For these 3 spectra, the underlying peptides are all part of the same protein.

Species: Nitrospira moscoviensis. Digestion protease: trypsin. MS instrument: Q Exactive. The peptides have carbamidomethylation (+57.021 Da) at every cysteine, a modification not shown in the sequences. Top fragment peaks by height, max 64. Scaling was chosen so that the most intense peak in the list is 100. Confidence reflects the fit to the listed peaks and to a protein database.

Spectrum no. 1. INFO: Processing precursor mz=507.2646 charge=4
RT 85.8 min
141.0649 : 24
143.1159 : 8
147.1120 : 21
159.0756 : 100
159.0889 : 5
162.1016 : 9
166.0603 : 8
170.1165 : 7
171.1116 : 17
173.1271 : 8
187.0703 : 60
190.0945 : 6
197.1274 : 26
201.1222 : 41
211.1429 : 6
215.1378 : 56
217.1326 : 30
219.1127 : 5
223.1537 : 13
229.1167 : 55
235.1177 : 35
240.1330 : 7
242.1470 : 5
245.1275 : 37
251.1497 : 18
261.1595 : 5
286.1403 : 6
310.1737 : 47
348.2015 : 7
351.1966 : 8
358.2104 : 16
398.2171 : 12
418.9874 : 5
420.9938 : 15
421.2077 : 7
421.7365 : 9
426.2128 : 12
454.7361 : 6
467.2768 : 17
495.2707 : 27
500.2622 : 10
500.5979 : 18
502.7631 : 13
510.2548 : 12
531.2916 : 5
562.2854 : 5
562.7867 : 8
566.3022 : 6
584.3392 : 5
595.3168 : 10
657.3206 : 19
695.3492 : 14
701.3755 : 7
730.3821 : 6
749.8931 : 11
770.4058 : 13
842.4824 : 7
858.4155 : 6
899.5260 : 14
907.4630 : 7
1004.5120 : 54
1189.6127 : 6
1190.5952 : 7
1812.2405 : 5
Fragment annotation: [(147.1120, "y1+"), (310.1737, "y2+"), (510.2548, "y4+"), (657.3206, "y5+"), (770.4058, "y6+"), (907.4630, "y7+"), (1004.5120, "y8+"), (502.7631, "y8++"), (701.3755, "y11++"), (749.8931, "y12++"), (500.2622, "y12+++"), (187.0703, "b2+"), (286.1403, "b3+"), (421.2077, "y3-H2O+"), (562.2854, "y9-H2O++"), (562.7867, "y9-NH3++"), (159.0756, "a2+"), (348.2015, "int(LHP)"), (358.2104, "int(LPF)"), (398.2171, "int(FLH)"), (495.2707, "int(PFLH)"), (566.3022, "int(PHLFA)"), (695.3492, "int(PHLFAE)"), (500.5979, "y12+++ iso1")]
Sequence: DAVELPFLHPHLFAEYK, very high, 99%

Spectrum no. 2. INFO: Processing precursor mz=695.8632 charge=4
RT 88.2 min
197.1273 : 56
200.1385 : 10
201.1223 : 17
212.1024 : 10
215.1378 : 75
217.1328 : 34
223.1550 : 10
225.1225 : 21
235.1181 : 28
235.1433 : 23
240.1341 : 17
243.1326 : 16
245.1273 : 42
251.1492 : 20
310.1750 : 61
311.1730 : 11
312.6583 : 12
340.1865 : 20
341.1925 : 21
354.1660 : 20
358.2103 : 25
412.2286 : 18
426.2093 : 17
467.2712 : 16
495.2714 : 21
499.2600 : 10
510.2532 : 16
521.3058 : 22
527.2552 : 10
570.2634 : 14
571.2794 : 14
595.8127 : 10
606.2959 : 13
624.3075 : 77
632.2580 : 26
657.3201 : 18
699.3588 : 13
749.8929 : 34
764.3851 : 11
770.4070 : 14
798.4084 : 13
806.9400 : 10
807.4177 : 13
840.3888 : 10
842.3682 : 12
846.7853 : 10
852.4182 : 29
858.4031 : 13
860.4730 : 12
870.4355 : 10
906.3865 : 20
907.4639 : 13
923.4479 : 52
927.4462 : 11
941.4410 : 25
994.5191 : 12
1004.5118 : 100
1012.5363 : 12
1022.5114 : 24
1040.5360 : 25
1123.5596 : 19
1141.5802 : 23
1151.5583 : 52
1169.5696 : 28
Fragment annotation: [(310.1750, "y2+"), (510.2532, "y4+"), (657.3201, "y5+"), (770.4070, "y6+"), (907.4639, "y7+"), (1004.5118, "y8+"), (1141.5802, "y9+"), (749.8929, "y12++"), (846.7853, "y21+++"), (243.1326, "b2+"), (870.4355, "b7+"), (1040.5360, "b9+"), (1169.5696, "b10+"), (1123.5596, "y9-H2O+"), (225.1225, "b2-H2O+"), (354.1660, "b3-H2O+"), (852.4182, "b7-H2O+"), (923.4479, "b8-H2O+"), (1022.5114, "b9-H2O+"), (1151.5583, "b10-H2O+"), (215.1378, "a2+"), (1012.5363, "a9+"), (217.1328, "int(PF-CO)"), (223.1550, "int(LH-CO)"), (235.1181, "int(HP)"), (245.1273, "int(PF)"), (251.1492, "int(LH)"), (340.1865, "int(ELP)"), (358.2103, "int(LPF)"), (495.2714, "int(PFLH)"), (499.2600, "int(QVRD)")]
Sequence: ELEQVRDAVELPFLHPHLFAEYK, very high, 99%

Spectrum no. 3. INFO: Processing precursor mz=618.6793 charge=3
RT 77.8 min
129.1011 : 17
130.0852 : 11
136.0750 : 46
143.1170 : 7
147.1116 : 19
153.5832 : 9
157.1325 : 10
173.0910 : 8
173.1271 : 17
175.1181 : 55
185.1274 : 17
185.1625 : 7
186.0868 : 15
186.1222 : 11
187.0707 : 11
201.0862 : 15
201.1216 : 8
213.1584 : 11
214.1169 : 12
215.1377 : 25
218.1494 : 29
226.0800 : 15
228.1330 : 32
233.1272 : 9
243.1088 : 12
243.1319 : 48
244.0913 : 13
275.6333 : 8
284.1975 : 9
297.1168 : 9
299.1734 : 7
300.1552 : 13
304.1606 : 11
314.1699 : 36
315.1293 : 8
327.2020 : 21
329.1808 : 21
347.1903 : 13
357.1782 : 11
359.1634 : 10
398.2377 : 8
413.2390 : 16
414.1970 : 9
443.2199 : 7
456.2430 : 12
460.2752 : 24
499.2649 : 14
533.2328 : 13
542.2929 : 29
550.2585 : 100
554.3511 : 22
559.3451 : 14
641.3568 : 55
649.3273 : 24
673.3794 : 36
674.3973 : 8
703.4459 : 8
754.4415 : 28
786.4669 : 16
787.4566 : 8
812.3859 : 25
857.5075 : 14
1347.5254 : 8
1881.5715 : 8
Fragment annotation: [(147.1116, "y1+"), (218.1494, "y2+"), (347.1903, "y3+"), (460.2752, "y4+"), (559.3451, "y5+"), (673.3794, "y6+"), (786.4669, "y7+"), (857.5075, "y8+"), (186.1222, "b2+"), (443.2199, "b4+"), (542.2929, "b5+"), (641.3568, "b6+"), (754.4415, "b7+"), (499.2649, "b9++"), (129.1011, "y1-H2O+"), (130.0852, "y1-NH3+"), (201.1216, "y2-NH3+"), (329.1808, "y3-H2O+"), (297.1168, "int(GQE-H2O)"), (315.1293, "int(GQE)"), (327.2020, "int(VLN)"), (398.2377, "int(ALNV)"), (414.1970, "int(GQEV)"), (456.2430, "int(QEVV)")]
Sequence: KGQEVVLNEALNVIEAK, very high, 99%
Probable co-eluting peptide: IEAVLAEANQYVPYDR [z=3] - y1+ 175.1181, b2+ 243.1319, b3+ 314.1699, b4+ 413.2390, y4+ 550.2585, y5+ 649.3273, y6+ 812.3859

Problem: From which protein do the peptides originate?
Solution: Proteasome-associated ATPase (arc, A0A0K2GG68).

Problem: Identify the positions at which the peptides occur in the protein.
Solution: KGQEVVLNEALNVIEAK (141-157), ELEQVRDAVELPFLHPHLFAEYK (246-268), DAVELPFLHPHLFAEYK (252-268).

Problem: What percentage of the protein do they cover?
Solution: Coverage = 40/589 residues = 7%.